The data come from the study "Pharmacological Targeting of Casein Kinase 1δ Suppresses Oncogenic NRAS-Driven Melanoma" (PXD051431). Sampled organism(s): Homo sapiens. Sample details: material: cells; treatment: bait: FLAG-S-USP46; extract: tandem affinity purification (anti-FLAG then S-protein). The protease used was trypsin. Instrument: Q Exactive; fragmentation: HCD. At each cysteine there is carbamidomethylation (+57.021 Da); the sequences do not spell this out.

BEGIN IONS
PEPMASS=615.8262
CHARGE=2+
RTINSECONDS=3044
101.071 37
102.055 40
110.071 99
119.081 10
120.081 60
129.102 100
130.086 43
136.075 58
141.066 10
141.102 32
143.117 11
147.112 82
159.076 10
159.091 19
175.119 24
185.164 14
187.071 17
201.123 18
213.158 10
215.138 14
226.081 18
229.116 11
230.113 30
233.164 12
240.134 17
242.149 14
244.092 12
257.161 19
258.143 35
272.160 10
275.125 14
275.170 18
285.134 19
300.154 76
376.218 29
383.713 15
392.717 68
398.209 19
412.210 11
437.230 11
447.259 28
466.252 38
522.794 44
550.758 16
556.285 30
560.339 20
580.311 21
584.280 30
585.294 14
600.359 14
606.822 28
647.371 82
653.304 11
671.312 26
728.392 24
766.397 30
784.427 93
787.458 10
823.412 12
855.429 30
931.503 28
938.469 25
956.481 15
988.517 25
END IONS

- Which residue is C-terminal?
  Lysine (K).

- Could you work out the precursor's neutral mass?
  The m/z less the proton mass (1.00728), all multiplied by 2, is 1229.638 Da.

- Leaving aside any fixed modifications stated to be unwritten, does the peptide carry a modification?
  No, none.

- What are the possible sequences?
  * ADLFHSIATQK | 99%

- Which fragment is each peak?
  m/z 101.071: imm(Q)
m/z 110.071: imm(H)
m/z 120.081: imm(F)
m/z 129.102: y1-H2O+
m/z 130.086: y1-NH3+
m/z 147.112: y1+
m/z 159.076: a2+
m/z 187.071: b2+
m/z 201.123: SI internal
m/z 229.116: DL internal
m/z 230.113: TQ internal
m/z 257.161: y2-H2O+
m/z 258.143: y2-NH3+
m/z 272.160: a3+
m/z 275.170: y2+
m/z 285.134: FH internal
m/z 300.154: b3+
m/z 376.218: y3+
m/z 383.713: y7-H2O++
m/z 392.717: y7++
m/z 447.259: y4+
m/z 466.252: y8++
m/z 522.794: y9++
m/z 556.285: a5+
m/z 560.339: y5+
m/z 580.311: y10++
m/z 584.280: b5+
m/z 606.822: prec-H2O++
m/z 647.371: y6+
m/z 653.304: b6-H2O+
m/z 671.312: b6+
m/z 784.427: y7+
m/z 855.429: b8+
m/z 931.503: y8+
m/z 938.469: b9-H2O+
m/z 956.481: b9+

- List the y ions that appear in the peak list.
  y1, y2, y3, y4, y5, y6, y7, y8, y9 and y10.